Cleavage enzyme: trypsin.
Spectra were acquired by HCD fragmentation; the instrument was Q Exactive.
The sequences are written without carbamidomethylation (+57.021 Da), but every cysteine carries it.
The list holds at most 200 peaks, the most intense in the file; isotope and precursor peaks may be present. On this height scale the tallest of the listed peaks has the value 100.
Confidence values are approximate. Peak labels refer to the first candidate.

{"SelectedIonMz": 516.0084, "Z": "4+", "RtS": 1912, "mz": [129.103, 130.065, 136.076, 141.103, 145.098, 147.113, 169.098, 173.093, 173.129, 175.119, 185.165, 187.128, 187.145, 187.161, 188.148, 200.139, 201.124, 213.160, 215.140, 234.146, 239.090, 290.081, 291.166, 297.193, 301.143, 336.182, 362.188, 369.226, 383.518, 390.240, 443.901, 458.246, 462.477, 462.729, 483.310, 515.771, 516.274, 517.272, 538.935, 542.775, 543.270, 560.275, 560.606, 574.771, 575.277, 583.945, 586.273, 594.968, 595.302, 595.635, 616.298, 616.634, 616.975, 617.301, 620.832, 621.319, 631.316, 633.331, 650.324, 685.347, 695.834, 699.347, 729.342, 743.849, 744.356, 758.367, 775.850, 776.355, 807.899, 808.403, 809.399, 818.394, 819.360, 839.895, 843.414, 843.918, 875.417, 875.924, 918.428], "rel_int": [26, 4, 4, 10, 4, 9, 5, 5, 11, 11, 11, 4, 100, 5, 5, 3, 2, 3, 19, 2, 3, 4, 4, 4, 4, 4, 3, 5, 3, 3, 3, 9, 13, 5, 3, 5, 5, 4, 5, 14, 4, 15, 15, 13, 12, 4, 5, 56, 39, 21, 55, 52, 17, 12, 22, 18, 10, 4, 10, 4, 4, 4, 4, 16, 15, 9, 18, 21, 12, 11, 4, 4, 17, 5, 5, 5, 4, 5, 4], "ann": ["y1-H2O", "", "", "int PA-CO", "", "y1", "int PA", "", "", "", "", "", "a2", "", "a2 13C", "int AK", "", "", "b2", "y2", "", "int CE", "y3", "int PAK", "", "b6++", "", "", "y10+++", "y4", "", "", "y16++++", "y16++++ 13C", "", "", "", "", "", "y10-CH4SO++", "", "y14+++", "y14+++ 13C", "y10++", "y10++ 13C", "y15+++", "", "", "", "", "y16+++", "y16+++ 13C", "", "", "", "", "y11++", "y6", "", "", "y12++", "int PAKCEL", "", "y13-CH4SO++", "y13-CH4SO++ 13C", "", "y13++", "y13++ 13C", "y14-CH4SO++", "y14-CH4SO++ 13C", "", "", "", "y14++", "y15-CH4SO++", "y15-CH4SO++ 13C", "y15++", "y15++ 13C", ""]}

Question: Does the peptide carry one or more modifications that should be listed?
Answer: Yes, it is modified: oxidation on M10.

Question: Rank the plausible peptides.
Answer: TLPAKCELPM[Oxidation]RDNEVGSK
ID confidence: confident, 99%
Could also be: nothing close